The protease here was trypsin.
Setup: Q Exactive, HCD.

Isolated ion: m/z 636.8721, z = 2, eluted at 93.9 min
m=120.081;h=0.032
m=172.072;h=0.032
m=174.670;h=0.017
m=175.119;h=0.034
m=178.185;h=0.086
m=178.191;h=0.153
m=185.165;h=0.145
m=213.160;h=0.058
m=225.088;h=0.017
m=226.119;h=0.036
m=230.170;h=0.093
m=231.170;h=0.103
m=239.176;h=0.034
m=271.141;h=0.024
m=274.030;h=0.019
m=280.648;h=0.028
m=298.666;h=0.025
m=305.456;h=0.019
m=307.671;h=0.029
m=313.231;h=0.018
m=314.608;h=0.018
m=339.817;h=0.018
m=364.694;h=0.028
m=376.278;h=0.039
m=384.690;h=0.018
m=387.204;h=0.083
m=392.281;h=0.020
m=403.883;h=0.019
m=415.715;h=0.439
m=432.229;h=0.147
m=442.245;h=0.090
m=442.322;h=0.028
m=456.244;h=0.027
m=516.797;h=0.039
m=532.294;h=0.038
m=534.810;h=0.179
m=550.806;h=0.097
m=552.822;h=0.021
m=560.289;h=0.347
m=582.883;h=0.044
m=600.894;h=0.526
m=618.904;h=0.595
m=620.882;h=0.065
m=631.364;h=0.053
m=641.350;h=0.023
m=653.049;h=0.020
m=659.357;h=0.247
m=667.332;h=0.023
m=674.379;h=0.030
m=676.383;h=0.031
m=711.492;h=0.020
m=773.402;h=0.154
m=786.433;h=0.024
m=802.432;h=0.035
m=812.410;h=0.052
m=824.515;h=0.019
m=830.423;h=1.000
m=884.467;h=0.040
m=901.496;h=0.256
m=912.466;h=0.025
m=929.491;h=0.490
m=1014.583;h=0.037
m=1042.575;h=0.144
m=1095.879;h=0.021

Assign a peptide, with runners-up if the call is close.
[+229.1629]-SDQVNGVLVL
Match confidence: near certain
Also possible: none close

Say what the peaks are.
231.17 (y2); 432.23 (b2); 560.29 (b3); 659.36 (b4); 773.40 (b5); 830.42 (b6); 929.49 (b7); 1042.58 (b8); 213.16 (y2-H2O); 641.35 (b4-H2O); 812.41 (b6-H2O); 912.47 (b7-NH3); 532.29 (a3); 631.36 (a4); 802.43 (a6); 901.50 (a7); 1014.58 (a8); 172.07 (internal NG); 271.14 (internal VNG); 230.17 (intact tag)

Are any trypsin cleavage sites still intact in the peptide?
No missed sites.

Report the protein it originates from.
Caveolae-associated protein 1 (CAVIN1, Q6NZI2), residues 46 to 55.

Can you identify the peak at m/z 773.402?
m/z 773.402 = b5; the first 5 residues (SDQVN), charge 1+.

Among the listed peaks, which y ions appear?
y2.